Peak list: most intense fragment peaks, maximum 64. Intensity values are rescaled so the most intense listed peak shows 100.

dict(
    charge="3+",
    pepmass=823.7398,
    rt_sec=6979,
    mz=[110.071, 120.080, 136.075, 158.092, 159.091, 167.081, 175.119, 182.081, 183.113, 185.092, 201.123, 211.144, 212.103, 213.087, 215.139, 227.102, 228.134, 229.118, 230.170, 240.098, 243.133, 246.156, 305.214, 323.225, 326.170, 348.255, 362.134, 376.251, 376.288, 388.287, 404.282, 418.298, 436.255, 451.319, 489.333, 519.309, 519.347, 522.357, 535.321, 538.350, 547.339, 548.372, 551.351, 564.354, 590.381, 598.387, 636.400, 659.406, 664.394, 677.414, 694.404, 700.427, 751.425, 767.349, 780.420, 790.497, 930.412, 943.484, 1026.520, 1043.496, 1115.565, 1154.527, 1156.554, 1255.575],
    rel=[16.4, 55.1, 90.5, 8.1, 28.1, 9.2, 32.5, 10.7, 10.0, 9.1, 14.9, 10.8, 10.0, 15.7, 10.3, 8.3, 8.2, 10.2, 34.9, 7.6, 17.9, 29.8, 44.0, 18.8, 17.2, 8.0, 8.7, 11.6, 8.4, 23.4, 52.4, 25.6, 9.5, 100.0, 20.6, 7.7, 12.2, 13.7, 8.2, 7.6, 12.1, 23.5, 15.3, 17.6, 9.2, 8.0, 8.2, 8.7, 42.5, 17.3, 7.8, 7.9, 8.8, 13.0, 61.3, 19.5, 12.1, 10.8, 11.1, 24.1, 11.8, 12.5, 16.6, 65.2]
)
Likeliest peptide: (+304.21)-VFNDYTAVPDLYFENAMR (confidence 99%)
Chemical formula: C107[13C]7H166N24[15N]2O33S; Error: -1.3 ppm; Bonds covered: 10 of 17; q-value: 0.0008; Species: Mus musculus; Neutral mass: 2468.198 Da; Order taken from the database: N3-D4, T6-A7, P9-D10, F13-M17
Peak annotations: 120.080 immonium F, 136.075 immonium Y, 158.092 y1-NH3+, 175.119 y1+, 305.214 whole tag, 326.170 int(PDL), 376.288 a1+, 404.282 b1+, 551.351 b2+, 767.349 y6+, 780.420 b4+, 930.412 y7+, 943.484 b5+, 1026.520 b6-H2O+, 1043.496 y8+, 1115.565 b7+, 1255.575 y10+

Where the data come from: The sample originates from Mus musculus. Experimental condition: material: chondrocytes; extract: total protein (unenriched); fraction: 05. Digestion protease: trypsin. Instrument of acquisition: Orbitrap Fusion Lumos.